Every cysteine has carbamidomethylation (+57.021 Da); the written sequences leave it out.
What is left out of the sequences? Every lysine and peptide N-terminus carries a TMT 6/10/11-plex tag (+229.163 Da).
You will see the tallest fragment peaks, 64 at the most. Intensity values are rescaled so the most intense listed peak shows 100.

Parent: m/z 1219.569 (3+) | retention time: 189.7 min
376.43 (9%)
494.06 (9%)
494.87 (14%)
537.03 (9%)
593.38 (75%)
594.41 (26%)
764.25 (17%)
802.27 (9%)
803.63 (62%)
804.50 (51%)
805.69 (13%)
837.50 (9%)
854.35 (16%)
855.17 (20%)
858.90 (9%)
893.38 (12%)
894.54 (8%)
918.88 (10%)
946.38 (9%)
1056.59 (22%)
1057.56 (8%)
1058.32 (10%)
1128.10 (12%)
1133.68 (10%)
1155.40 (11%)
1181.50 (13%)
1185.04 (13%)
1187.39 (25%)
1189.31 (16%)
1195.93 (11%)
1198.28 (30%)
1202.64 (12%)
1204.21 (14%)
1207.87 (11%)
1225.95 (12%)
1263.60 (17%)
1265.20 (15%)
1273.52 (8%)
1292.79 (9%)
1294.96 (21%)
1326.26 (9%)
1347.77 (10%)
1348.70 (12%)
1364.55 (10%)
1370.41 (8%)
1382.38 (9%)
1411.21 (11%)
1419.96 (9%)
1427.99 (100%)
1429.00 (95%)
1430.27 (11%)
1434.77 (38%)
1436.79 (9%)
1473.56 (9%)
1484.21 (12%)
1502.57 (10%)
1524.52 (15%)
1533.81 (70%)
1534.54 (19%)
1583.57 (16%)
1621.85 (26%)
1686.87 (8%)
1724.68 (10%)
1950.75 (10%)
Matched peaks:
376.43: y1+
593.38: b3+
594.41: b3+ isotope
764.25: y5+
803.63: b5+
854.35: y14++
893.38: y6+
894.54: y6+ isotope
918.88: b14++
1056.59: y7+
1057.56: y7+ isotope
1133.68: y19++
1187.39: parent-H3PO4+++
1263.60: b9+
1347.77: y10+
1427.99: y24++
1434.77: y11+
1484.21: y25++
Peptide: YTVPLPS[Phospho]PVQDSENLSGESGSFYEGTDDK, probability 95%
Chemical formula: C151[13C]8H241N34[15N]2O60P
Theoretical neutral mass: 3655.6860 Da
Matched intensity: 39%
Bonds covered: 13 of 28
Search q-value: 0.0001
Source protein: Microtubule-associated protein 2 (Map2, P20357)
Protein's organism: Mus musculus
Neutral mass: 3655.685 Da
Order taken from the database: Y1-V3, P6-V9, D11-N14, S16-E18, G20-F22, G25-D28

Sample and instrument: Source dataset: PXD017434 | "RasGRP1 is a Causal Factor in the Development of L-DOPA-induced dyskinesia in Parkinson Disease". The sample material stems from Mus musculus. Sample conditions: material: striatum; treatment: L-DOPA; extract: phosphopeptide enrichment (Fe-NTA). Digestion was done with trypsin. Instrument: Orbitrap Fusion (fragmentation by CID). Fragment masses are of low resolution, good to about 0.5 m/z.